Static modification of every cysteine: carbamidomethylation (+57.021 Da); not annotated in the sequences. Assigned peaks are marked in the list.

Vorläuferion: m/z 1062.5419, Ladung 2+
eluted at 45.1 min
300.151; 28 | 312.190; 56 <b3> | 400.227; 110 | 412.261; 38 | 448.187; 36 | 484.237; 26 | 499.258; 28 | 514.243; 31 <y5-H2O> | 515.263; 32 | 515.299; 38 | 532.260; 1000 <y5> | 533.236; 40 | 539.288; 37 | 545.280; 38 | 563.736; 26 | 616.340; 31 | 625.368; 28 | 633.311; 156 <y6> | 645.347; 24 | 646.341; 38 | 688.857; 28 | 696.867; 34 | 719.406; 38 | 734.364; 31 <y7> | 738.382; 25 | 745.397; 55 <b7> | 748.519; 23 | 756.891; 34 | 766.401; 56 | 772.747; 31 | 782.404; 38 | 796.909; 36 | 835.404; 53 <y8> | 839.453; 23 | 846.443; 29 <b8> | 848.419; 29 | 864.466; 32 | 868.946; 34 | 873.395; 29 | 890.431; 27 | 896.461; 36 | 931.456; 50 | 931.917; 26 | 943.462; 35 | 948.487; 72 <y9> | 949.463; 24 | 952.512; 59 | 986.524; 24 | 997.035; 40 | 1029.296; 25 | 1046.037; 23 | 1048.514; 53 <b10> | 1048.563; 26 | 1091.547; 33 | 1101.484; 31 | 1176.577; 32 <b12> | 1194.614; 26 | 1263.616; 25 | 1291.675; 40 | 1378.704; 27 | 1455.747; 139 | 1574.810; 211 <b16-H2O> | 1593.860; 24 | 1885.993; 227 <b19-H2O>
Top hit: TPITAFNTTTGAITTTPTISD
Confidence: 90%
PTMs: none
Mass error: +2.8 ppm
Bond coverage: 9 of 20
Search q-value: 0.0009
Taxon: Caulobacter vibrioides
Observed mass: 2123.069 Da
Cleavage: one end was not made by the enzyme
Order not fixed by the main ion series: T1-I3, T4-N7, G11-A12, P17-D21

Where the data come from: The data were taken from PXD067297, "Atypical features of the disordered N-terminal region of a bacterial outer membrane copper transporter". In terms of species, the sample is from Caulobacter vibrioides NA1000. Sample conditions: strain: NA1000; medium: PYE. The peptides come from proteins digested with trypsin. The data come from timsTOF Pro.